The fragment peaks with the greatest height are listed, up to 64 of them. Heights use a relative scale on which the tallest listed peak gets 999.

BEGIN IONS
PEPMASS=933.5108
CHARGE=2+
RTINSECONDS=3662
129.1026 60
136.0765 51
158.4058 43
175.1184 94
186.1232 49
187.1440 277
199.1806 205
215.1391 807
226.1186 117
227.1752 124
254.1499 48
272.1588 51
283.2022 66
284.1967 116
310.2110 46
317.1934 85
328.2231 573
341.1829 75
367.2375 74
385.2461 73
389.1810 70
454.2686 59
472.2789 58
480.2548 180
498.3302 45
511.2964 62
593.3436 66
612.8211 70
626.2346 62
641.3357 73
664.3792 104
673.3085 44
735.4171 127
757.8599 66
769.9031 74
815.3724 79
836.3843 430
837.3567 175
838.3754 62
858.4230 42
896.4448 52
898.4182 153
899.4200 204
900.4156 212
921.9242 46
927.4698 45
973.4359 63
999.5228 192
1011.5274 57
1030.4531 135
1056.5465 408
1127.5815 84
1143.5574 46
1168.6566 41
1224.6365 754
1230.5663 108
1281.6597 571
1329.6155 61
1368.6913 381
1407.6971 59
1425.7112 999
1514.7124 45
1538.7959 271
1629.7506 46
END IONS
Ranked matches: {"TLIIGSGPAGYTAAIYAAR": "99%"}
Chemical formula: C85H136N22O25
Monoisotopic mass: 1865.0047 Da
Precursor mass error: +1.3 ppm
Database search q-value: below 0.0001
Peak assignments:
136.0765: Imm-Y
175.1184: y1
187.1440: a2
199.1806: int(LI-CO)
215.1391: b2
226.1186: int(GPA)
227.1752: int(LI)
284.1967: int(IIG)
310.2110: b3-H2O
317.1934: y3
328.2231: b3
389.1810: int(PAGY)
480.2548: y4
498.3302: b5
593.3436: y5
612.8211: y12²⁺
641.3357: y13²⁺
664.3792: y6
735.4171: y7
769.9031: y16²⁺
999.5228: y9
1056.5465: y10
1127.5815: y11
1224.6365: y12
1281.6597: y13
1368.6913: y14
1407.6971: y15-H2O
1425.7112: y15
1538.7959: y16

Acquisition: Sample from Maribacter sp. MAR_2009_72. Peptides were generated by digestion with trypsin. Data were collected with HCD fragmentation on Q Exactive HF.